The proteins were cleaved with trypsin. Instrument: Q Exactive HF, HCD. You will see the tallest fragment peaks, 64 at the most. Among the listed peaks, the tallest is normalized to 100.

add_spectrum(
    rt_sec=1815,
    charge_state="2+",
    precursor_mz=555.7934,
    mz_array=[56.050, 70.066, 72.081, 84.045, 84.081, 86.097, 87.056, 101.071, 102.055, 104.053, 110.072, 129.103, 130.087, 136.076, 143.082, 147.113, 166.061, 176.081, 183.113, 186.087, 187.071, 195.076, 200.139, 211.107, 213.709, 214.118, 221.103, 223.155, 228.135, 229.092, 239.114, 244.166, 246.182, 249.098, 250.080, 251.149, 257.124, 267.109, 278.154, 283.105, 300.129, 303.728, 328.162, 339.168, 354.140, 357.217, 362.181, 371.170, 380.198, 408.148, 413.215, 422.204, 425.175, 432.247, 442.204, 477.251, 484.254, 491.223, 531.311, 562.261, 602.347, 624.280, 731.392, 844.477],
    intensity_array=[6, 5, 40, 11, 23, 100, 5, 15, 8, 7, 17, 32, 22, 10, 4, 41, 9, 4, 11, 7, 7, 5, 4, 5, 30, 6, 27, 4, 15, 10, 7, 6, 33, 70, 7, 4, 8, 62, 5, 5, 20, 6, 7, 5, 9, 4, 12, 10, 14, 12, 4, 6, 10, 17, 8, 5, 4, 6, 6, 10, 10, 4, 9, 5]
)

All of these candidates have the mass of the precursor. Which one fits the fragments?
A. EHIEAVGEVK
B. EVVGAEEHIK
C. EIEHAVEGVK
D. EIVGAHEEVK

Pick A, EHIEAVGEVK. Counting the matched b and y ions gives 9 for A, 1 for B, 5 for C and 2 for D.

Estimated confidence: 0.99
Marked peaks: immonium L/I (86.097), b2-H2O (249.098), b2 (267.109), y1 (147.113), immonium V (72.081), y2 (246.182), y1-H2O (129.103), immonium K-NH3 (84.081), y1-NH3 (130.087), immonium H (110.072), y4 (432.247), internal AVG (228.135), b3 (380.198), b3-H2O (362.181), immonium E-H2O (84.045), y6 (602.347), b5-H2O (562.261), y7 (731.392), a1 (102.055), internal GE (187.071), a2 (239.114), b4-H2O (491.223), y5 (531.311), y8 (844.477), internal HI-CO (223.155), internal HI (251.149), y3-H2O (357.217)